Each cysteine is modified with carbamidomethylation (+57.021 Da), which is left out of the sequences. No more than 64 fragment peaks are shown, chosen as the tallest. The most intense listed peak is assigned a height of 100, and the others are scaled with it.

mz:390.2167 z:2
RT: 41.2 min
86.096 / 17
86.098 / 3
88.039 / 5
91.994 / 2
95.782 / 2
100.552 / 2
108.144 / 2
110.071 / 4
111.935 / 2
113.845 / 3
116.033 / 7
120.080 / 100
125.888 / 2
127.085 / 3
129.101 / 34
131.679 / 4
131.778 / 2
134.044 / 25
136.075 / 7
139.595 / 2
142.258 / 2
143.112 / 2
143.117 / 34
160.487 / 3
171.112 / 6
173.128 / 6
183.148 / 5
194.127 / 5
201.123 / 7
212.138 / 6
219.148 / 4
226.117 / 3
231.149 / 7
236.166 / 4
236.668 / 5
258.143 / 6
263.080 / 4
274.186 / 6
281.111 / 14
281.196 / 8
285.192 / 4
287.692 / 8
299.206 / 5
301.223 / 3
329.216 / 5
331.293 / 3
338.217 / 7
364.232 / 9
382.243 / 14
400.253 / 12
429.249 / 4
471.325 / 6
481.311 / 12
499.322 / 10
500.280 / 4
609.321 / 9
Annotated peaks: 134.04: y(1), 281.11: y(2), 609.32: y(5), 171.11: b(2), 299.21: b(3), 400.25: b(4), 499.32: b(5), 116.03: y(1)-H2O, 281.20: b(3)-H2O, 382.24: b(4)-H2O, 481.31: b(5)-H2O, 143.12: a(2), 471.33: a(5), 173.13: internal TV-CO, 201.12: internal TV, 329.22: internal KTV, 86.10: immonium L/I, 88.04: immonium D, 120.08: immonium F
Shortlist:
- GLKTVFD | good, 95%
PTMs: none; Formula: C36H58N8O11; Calculated monoisotopic mass: 778.4225 Da; Backbone bonds with an ion: 5 of 6; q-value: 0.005

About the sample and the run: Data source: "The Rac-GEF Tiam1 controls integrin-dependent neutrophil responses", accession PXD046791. The sample material stems from Mus musculus. Conditions of this sample: material: neutrophils; treatment: fMLP; bait GST-Rac1-G15A; extract: GST-Rac1-G15A pull-down, high-pH reversed-phase fractions. Digestion enzyme: trypsin. MS instrument: Orbitrap Fusion Lumos | fragmentation: HCD.